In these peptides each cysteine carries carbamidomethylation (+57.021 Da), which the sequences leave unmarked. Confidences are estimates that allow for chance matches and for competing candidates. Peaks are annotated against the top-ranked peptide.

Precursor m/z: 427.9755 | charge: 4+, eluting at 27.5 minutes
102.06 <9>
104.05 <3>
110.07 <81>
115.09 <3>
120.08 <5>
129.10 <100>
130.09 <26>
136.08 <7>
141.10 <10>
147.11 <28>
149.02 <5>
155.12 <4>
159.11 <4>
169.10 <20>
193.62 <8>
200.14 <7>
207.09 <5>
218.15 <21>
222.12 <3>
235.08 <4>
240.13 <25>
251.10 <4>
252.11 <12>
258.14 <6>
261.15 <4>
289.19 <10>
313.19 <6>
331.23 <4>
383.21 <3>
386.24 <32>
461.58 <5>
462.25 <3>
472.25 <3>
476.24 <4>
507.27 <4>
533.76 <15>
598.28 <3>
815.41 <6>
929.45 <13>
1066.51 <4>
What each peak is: {"immonium E": 102.06, "immonium M": 104.05, "immonium H": 110.07, "y1-H2O": 129.10, "y1-NH3": 130.09, "int. PA-CO": 141.10, "y1": 147.11, "int. PA": 169.10, "y4++": 193.62, "y2-H2O": 200.14, "y2": 218.15, "b2-NH3": 235.08, "int. PAA": 240.13, "b2": 252.11, "int. EK": 258.14, "b4++": 261.15, "y3": 289.19, "y6-H2O++": 313.19, "b6++": 383.21, "y4": 386.24, "b8++": 476.24, "b9++": 533.76, "b10++": 598.28, "b9": 1066.51}
Likeliest peptide: HNIRLMGEDEKPAAK
Confidence: secure
PTMs: none | Formula: C72H121N23O23S | Calculated monoisotopic mass: 1707.8726 Da | Error: +0.1 ppm | Share of listed intensity explained: 85% | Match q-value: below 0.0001 | Residues the ladder does not order: H1-N2, I3-R4, L5-M6, G7-E8

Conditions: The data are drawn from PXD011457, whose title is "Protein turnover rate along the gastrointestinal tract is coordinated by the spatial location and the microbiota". The biological source of the sample is Mus musculus. Sample details: fraction: SAX fraction pH 11. The peptides come from proteins digested with trypsin. For these spectra the fragmentation method was HCD.